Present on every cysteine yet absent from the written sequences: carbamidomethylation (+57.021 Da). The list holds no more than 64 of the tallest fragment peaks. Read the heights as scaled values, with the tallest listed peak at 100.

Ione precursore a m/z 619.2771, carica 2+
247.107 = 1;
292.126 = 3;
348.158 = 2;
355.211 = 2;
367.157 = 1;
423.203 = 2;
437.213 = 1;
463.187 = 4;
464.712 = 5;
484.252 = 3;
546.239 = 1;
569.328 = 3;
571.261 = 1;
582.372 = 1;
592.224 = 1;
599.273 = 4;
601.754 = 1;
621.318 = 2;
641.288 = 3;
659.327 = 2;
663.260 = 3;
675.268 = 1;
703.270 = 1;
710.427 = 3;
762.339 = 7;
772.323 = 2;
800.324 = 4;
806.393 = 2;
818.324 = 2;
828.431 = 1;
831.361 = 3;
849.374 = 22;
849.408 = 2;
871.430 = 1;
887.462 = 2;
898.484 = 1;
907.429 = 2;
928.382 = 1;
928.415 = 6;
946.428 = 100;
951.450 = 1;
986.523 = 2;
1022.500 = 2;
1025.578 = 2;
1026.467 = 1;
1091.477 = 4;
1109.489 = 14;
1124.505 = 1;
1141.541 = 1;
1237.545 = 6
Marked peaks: b3 (292.13), internal YPS (348.16), y3 (355.21), y8-H2O++ (464.71), y4 (484.25), y9-H2O++ (546.24), internal PSYDE (592.22), y5 (599.27), internal PSYDEA (663.26), y6 (762.34), y7-H2O (831.36), y7 (849.37), y8-H2O (928.42), y8 (946.43), y9-H2O (1091.48), y9 (1109.49), prec (1237.55)
Best candidate: GAYPSYDEAHK [0.99]
PTMs: none
Monoisotopic mass: 1236.5411 Da
Explained intensity: 76%
Cleavages seen: 7 of 10
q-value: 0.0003
Protein's organism: Caulobacter vibrioides
Neutral mass: 1236.540 Da
Specificity: one end was not made by the enzyme
Order not fixed by the main ion series: G1-A2, A9-K11

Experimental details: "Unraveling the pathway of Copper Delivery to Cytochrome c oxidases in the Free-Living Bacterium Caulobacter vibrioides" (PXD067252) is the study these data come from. In terms of species, the sample is from Caulobacter vibrioides NA1000. Sample conditions: strain: NA1000; material: whole cells. Proteins were proteolysed with trypsin. Mass spectrometer used: timsTOF Pro.